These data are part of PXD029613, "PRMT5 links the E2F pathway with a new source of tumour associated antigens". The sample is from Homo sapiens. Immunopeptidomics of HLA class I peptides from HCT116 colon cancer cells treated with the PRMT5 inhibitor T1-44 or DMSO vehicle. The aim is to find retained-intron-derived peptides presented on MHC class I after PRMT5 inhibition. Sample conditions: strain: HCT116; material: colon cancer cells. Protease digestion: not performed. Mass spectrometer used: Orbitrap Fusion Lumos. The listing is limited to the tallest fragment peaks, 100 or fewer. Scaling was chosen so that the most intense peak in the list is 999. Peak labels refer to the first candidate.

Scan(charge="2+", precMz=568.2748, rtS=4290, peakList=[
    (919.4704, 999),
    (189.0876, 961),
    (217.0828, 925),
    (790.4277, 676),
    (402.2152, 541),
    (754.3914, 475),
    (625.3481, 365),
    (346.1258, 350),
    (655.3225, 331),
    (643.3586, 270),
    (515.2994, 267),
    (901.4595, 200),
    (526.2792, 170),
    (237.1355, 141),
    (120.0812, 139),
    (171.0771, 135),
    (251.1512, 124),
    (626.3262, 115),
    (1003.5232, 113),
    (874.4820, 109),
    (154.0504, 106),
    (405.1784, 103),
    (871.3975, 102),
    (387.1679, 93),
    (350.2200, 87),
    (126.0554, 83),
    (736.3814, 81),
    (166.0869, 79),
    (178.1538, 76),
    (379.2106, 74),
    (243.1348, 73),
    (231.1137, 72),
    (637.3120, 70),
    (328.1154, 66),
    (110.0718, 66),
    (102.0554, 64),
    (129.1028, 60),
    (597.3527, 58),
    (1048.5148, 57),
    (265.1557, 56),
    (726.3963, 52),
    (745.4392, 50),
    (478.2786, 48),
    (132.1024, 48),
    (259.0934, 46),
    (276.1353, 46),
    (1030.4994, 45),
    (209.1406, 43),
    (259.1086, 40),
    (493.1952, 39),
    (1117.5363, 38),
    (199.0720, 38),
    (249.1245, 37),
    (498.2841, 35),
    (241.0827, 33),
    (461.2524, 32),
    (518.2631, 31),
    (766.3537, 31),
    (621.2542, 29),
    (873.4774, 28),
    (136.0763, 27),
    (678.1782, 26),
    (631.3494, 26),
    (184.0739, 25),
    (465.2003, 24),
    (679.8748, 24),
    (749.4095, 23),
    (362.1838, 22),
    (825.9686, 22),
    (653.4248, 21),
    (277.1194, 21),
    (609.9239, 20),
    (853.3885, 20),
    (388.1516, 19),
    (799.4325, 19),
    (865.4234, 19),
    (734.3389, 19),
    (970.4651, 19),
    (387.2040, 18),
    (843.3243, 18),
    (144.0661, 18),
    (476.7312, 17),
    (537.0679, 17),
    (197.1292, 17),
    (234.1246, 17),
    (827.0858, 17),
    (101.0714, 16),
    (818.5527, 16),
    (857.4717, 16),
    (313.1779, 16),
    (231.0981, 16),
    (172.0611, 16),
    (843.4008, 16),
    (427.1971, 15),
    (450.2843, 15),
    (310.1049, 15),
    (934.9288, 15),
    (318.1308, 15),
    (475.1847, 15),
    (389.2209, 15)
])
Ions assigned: y1 +F (166.0869), y2 +V (265.1557), y3 +H (402.2152), y4 +I (515.2994), y5 +Q (643.3586), y6 +F (790.4277), y7 +E (919.4704), y8 +E (1048.5148), b2 +SE (217.0828), b3 +E (346.1258), b4 +F (493.1952), b5 +Q (621.2542), b6 +I (734.3389), b7 +H (871.3975), b8 +V (970.4651), y5-NH3 (626.3262), y6-NH3++ (387.2040), y7-H2O (901.4595), y8-H2O (1030.4994), b2-H2O (199.0720), b3-H2O (328.1154), b4-H2O (475.1847), b7-H2O (853.3885), b7-H2O++ (427.1971), b8-H2O++ (476.7312), a2 (189.0876), a3 (318.1308), a4 (465.2003), a7 (843.4008), internal HV-CO (209.1406), internal EE-CO (231.0981), internal HV (237.1355), internal EE-H2O (241.0827), internal EF-CO (249.1245), internal IH (251.1512), internal EE (259.0934), internal EF-H2O (259.1086), internal FQ (276.1353), internal EF (277.1194), internal IHV (350.2200), internal QIH (379.2106), internal EFQ-H2O (387.1679), internal FQI (389.2209), internal EFQ (405.1784), internal QIHV (478.2786), internal EFQI (518.2631), internal FQIH (526.2792), imm. Q (101.0714), imm. E (102.0554), imm. H (110.0718), imm. F (120.0812)
Top candidate: SEEFQIHVF
Est. probability: 0.99
Runners-up: none in contention
Modified residues: none
Molecular formula: C53H74N12O16
Explained intensity: 71%
Bonds covered: 8 of 8
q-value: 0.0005
Protein match: Rab GTPase-activating protein 1-like (RABGAP1L, Q5R372)
Protein positions: 224-232
Protein's organism: Homo sapiens
Stretches of unproven order: none